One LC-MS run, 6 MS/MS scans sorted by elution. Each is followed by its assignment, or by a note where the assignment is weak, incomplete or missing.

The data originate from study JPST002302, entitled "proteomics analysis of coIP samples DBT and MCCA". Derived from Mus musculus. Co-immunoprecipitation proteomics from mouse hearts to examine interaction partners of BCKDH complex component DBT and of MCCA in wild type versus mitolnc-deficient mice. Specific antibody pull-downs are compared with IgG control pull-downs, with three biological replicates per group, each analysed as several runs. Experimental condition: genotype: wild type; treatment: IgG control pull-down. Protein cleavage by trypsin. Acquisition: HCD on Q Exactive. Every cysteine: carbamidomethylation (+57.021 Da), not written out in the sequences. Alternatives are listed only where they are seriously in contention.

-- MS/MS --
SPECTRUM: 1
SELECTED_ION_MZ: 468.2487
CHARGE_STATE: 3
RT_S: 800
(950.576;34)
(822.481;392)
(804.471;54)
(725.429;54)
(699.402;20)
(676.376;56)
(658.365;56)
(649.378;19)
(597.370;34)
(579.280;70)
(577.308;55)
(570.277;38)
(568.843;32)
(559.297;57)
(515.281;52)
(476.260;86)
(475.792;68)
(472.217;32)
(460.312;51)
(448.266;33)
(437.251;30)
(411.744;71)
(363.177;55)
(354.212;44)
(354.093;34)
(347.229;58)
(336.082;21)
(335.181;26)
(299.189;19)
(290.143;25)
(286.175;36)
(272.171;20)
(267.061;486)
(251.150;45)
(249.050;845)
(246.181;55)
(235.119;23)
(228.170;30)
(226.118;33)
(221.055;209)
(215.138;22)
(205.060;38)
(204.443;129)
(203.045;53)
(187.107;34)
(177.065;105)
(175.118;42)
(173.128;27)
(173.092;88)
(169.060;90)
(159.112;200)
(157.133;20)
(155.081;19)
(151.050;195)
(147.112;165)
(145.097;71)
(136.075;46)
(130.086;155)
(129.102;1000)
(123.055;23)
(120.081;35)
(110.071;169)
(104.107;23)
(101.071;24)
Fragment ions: {"imm(H)": 110.071, "y1-H2O": 129.102, "y1-NH3": 130.086, "y1": 147.112, "internal PG": 155.081, "internal SV-CO": 159.112, "internal SV": 187.107, "internal LT": 215.138, "internal PGA": 226.118, "y2-H2O": 228.170, "y2": 246.181, "b2-H2O": 249.050, "internal HL": 251.150, "b2": 267.061, "y5++": 299.189, "b3-H2O": 336.082, "y3": 347.229, "b3": 354.093, "y7-H2O++": 354.212, "internal PGAH": 363.177, "y8++": 411.744, "y4": 460.312, "b9++": 472.217, "y9++": 475.792, "internal PGAHL": 476.260, "y11++": 568.843, "b11-H2O++": 570.277, "internal PGAHLT": 577.308, "b11++": 579.280, "y5": 597.370, "y7": 725.429, "y8-H2O": 804.471, "y8": 822.481, "y9": 950.576}
Possible peptides:
  EDSVKPGAHLTVK with a sodium ion in place of a proton (+21.982 Da); the site is not settled [highly likely]

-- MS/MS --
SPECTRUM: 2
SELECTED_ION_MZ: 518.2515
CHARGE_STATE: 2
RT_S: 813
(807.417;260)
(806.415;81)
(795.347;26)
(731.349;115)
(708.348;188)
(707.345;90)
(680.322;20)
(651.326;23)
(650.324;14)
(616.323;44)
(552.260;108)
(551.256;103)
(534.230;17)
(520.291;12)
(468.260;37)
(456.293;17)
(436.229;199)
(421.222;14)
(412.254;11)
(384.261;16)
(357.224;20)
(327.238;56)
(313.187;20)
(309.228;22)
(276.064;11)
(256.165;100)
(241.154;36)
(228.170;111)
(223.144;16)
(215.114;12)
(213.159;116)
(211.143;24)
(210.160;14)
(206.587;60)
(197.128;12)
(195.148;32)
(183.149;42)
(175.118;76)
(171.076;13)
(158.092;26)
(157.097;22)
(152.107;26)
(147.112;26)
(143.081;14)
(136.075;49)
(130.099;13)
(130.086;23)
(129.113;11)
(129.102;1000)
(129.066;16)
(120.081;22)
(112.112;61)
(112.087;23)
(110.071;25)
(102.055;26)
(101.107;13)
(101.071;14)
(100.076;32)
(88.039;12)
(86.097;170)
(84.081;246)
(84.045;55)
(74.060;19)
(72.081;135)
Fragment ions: {"imm(V)": 72.081, "imm(T)": 74.060, "imm(L/I)": 86.097, "imm(D)": 88.039, "imm(R-NH3)": 112.087, "a1": 112.112, "imm(R)": 129.113, "y1-NH3": 158.092, "y1": 175.118, "a2": 213.159, "b2-H2O": 223.144, "b2": 241.154, "y3-CH4SO": 357.224, "y3": 421.222, "y4-CH4SO": 456.293, "y4": 520.291, "y5-CH4SO": 616.323, "y5": 680.322, "y6-CH4SO": 731.349, "y6": 795.347}
Possible peptides:
  (+26)-LTDCVVM(ox)R [more likely than not]

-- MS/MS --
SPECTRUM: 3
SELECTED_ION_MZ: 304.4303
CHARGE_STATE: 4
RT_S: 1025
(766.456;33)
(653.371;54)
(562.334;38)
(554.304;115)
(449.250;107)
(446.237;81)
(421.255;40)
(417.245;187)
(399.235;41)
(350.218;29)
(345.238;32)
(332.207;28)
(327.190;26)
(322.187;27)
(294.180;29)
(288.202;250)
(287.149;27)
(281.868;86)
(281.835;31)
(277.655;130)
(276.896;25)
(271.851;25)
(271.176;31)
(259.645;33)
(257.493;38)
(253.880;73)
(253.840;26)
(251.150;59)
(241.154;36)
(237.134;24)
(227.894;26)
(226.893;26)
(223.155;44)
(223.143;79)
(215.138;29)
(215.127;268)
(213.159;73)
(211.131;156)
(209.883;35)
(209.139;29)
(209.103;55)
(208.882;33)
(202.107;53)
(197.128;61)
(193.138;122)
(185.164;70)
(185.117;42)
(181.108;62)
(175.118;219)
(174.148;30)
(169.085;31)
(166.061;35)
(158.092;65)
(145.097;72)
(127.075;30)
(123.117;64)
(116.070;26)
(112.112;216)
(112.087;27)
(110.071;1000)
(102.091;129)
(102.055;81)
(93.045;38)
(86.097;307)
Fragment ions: {"imm(L/I)": 86.097, "imm(E)": 102.055, "imm(H)": 110.071, "imm(R-NH3)": 112.087, "a1": 112.112, "y1-NH3": 158.092, "y1": 175.118, "internal AH-CO": 181.108, "internal AH": 209.103, "internal VH-CO": 209.139, "a2": 213.159, "b2-H2O": 223.143, "internal HL-CO": 223.155, "internal VH": 237.134, "b2": 241.154, "internal HL": 251.150, "y2-NH3": 271.176, "y4++": 277.655, "y2": 288.202, "b3-H2O": 294.180, "internal AHL": 322.187, "y5++": 327.190, "internal HLV": 350.218, "y3-H2O": 399.235, "y3": 417.245, "a4": 421.255, "b4": 449.250, "y4": 554.304, "b5": 562.334, "y5": 653.371, "y6": 766.456}
Possible peptides:
  (+26)-ITAHLVHELR [highly likely]
PTMs: an acetaldehyde adduct on the N-terminus | Calculated mass: 1213.6931 Da | Mass error: -0.9 ppm | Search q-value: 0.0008

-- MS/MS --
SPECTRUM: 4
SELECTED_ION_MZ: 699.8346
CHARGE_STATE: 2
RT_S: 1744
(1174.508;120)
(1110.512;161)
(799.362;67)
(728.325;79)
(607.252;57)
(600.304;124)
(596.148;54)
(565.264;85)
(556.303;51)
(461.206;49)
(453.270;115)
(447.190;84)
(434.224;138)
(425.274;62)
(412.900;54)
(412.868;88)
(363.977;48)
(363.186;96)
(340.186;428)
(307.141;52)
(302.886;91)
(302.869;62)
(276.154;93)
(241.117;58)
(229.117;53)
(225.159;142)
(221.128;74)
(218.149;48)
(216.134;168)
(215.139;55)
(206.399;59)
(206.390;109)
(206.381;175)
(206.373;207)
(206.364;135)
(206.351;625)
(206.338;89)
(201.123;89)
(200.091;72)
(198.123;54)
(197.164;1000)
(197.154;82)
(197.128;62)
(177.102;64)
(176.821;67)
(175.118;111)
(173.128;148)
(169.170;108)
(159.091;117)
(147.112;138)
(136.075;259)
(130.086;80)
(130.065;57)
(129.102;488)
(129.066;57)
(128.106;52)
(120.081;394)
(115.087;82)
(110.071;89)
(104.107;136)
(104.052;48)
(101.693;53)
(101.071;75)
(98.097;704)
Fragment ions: {"a1": 98.097, "imm(M)": 104.052, "imm(Y)": 136.075, "a2": 197.164, "b2": 225.159, "y2": 276.154, "b3": 340.186, "y3": 363.186, "a4": 425.274, "y4": 434.224, "internal DLM(ox)A": 447.190, "b4": 453.270, "y5": 565.264, "b5": 600.304, "y6": 728.325, "y7": 799.362, "y10-CH4SO": 1110.512, "y10": 1174.508}
Possible peptides:
  (+26)-VVDLM(ox)AYMASKE [highly likely]
PTMs: an acetaldehyde adduct on the N-terminus and oxidation on M5 | Calculated mass: 1397.6571 Da | Mass error: -1.7 ppm | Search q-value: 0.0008

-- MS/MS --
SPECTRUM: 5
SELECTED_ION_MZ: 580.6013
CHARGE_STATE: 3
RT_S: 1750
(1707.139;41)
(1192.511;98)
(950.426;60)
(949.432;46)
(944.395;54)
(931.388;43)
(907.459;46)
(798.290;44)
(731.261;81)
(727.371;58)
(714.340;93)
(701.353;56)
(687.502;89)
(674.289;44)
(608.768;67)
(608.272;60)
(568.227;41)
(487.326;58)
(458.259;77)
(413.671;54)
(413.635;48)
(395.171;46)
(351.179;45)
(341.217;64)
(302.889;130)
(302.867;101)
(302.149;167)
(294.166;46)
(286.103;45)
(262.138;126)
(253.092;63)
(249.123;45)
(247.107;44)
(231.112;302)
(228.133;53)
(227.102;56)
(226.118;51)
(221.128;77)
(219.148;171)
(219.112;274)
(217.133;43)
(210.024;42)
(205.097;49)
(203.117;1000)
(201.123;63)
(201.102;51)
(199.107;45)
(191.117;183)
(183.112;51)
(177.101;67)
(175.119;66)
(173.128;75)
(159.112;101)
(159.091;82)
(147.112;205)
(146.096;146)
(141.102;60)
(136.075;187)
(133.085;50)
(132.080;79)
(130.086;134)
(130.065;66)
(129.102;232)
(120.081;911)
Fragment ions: {"imm(F)": 120.081, "y1-H2O": 129.102, "y1-NH3": 130.086, "y1": 147.112, "internal VT-CO": 173.128, "internal VT-H2O": 183.112, "internal FA-CO": 191.117, "internal VT": 201.123, "a2": 203.117, "internal FA": 219.112, "internal TF-CO": 221.128, "b2": 231.112, "internal TF": 249.123, "internal DH": 253.092, "y2": 262.138, "b3": 302.149, "y6": 714.340, "y8": 944.395, "y10": 1192.511}
Possible peptides:
  (+26)-GFAFVTFDDHDTVDK [highly likely]
PTMs: an acetaldehyde adduct on the N-terminus | Calculated mass: 1738.7839 Da | Mass error: -1.0 ppm | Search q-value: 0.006

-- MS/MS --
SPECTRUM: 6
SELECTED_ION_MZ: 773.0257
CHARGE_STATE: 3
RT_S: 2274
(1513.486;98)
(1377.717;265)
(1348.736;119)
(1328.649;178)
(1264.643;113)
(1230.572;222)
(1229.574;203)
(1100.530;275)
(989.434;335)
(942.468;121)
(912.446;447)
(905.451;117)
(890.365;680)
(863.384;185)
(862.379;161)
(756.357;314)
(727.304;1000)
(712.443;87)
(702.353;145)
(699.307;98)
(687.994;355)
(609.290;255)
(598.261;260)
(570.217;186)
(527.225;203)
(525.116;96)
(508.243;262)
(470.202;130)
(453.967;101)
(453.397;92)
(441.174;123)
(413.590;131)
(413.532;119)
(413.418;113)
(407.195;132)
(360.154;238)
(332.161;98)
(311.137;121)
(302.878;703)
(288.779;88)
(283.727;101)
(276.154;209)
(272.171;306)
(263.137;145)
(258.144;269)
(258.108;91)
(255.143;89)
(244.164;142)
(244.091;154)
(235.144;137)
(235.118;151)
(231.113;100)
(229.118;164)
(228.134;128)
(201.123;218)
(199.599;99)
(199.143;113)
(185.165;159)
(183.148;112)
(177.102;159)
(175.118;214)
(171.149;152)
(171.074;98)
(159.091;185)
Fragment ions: {"imm(W)": 159.091, "internal VV-CO": 171.149, "internal VV": 199.143, "internal VE-CO": 201.123, "internal VE": 229.118, "internal YV-CO": 235.144, "internal GEA": 258.108, "y2-H2O": 258.144, "internal YV": 263.137, "y2": 276.154, "y3": 407.195, "b4": 470.202, "y4": 508.243, "b5": 527.225, "b6": 598.261, "y5": 609.290, "a7": 699.307, "b7": 727.304, "y6": 756.357, "b8": 890.365, "y8": 912.446, "b9": 989.434, "y10": 1100.530, "y11": 1229.574, "y11 iso1": 1230.572, "y12": 1328.649}
Possible peptides:
  (+26)-WGEAGAEYVVESTGVFTTMEK [highly likely]
PTMs: an acetaldehyde adduct on the N-terminus | Calculated mass: 2316.0620 Da | Mass error: -2.9 ppm | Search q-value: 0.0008